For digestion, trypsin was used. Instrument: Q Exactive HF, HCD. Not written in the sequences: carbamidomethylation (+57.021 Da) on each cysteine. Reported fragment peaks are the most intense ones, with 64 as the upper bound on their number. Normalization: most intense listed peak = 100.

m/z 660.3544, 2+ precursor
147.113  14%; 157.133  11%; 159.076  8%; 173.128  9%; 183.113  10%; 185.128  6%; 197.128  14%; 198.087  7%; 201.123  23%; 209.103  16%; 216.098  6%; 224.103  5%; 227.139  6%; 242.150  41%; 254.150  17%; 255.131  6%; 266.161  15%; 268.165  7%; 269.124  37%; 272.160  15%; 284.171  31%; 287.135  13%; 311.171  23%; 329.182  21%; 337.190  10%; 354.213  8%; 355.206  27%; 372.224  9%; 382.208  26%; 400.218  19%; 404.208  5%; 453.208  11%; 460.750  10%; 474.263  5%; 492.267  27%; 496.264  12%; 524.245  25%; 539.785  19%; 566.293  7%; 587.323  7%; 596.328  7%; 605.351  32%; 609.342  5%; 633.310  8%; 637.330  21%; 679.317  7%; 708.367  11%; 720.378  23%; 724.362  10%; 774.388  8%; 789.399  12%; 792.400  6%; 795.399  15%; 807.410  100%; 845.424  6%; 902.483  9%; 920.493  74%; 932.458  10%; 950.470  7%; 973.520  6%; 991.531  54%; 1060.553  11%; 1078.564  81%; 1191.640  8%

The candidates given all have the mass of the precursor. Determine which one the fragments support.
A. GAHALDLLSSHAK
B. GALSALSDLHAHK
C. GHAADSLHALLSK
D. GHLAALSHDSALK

B, sequence GALSALSDLHAHK. Looking at matched b and y ions, we get 4 for A, 19 for B, 1 for C and 1 for D.

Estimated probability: 0.99
Marked peaks: 147.113 is y1; 157.133 is AL-CO internal; 159.076 is SA internal; 173.128 is LS-CO internal; 183.113 is LS-H2O internal; 185.128 is AL internal; 201.123 is LS internal; 209.103 is HA internal; 242.150 is b3; 254.150 is ALS-H2O internal; 266.161 is y2-H2O; 272.160 is ALS internal; 284.171 is y2; 311.171 is b4-H2O; 329.182 is b4; 355.206 is y3; 372.224 is a5; 382.208 is b5-H2O; 400.218 is b5; 404.208 is y7^2; 453.208 is SDLH internal; 460.750 is y8^2; 492.267 is y4; 496.264 is y9^2; 539.785 is y10^2; 587.323 is y11-H2O^2; 596.328 is y11^2; 605.351 is y5; 720.378 is y6; 789.399 is y7-H2O; 807.410 is y7; 902.483 is y8-H2O; 920.493 is y8; 973.520 is y9-H2O; 991.531 is y9; 1060.553 is y10-H2O; 1078.564 is y10; 1191.640 is y11